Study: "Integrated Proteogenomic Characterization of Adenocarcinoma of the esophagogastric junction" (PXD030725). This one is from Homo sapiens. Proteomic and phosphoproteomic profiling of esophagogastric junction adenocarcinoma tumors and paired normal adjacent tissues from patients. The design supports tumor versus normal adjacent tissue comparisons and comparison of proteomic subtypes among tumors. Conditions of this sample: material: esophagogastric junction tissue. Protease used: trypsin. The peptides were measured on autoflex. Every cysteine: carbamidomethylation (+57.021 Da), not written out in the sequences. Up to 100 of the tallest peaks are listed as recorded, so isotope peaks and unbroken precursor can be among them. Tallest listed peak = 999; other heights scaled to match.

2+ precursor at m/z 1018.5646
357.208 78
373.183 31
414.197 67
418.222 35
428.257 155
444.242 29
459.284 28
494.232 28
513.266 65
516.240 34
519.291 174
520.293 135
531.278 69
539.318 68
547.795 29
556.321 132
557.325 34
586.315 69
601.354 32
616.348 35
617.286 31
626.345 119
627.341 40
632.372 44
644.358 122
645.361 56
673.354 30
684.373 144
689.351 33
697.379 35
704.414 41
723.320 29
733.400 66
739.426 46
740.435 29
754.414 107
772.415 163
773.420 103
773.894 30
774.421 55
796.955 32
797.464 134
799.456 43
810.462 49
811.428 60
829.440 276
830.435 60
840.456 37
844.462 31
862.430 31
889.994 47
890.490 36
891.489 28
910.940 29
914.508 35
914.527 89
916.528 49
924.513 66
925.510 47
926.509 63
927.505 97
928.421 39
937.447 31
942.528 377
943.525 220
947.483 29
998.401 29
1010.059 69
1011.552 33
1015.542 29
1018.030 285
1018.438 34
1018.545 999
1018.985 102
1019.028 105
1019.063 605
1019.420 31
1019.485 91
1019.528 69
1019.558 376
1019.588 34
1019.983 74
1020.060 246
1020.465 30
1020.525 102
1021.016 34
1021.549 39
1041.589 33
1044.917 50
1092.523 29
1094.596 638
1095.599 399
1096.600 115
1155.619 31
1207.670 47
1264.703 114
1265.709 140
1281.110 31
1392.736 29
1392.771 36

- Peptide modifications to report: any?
  None.

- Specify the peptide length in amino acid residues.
  The peptide is 20 residues long.

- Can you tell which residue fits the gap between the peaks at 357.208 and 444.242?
  A gap of 87.034 fits serine (S), residue mass 87.032.

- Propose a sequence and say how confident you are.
  1) SGLVSSLQGLPAELQQPVGR (confident)

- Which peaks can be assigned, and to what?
  428.26	y4
556.32	y5 +Q
684.37	y6 +Q
797.46	y7 +L
926.51	y8 +E
1094.60	y10 +PA
547.80	y10(2+)
1207.67	y11 +L
1264.70	y12 +G
1392.77	y13 +Q
796.96	y15(2+) +SL
840.46	y16(2+) +S
889.99	y17(2+) +V
357.21	b4
444.24	b5 +S
531.28	b6 +S
644.36	b7 +L
772.42	b8 +Q
829.44	b9 +G
942.53	b10 +L
513.27	b6-H2O
626.35	b7-H2O
754.41	b8-H2O
811.43	b9-H2O
924.51	b10-H2O
1021.55	b11-H2O
914.53	a10
1010.06	precursor-NH3(2+)
557.33	y5 iso1
645.36	b7 iso1
773.42	b8 iso1
774.42	b8 iso2
890.49	y17(2+) iso1
925.51	b10-H2O iso1
943.53	b10 iso1
1095.60	y10 iso1
1096.60	y10 iso2
1265.71	y12 iso1

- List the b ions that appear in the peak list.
  b4, b5, b6, b7, b8, b9 and b10.

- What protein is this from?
  Perilipin-4 (PLIN4, Q96Q06), residues 1285 to 1304.

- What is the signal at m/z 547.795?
  The ion y10(2+) accounts for m/z 547.795: the last 10 residues (PAELQQPVGR), charge 2+.

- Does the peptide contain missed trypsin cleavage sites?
  No site was missed.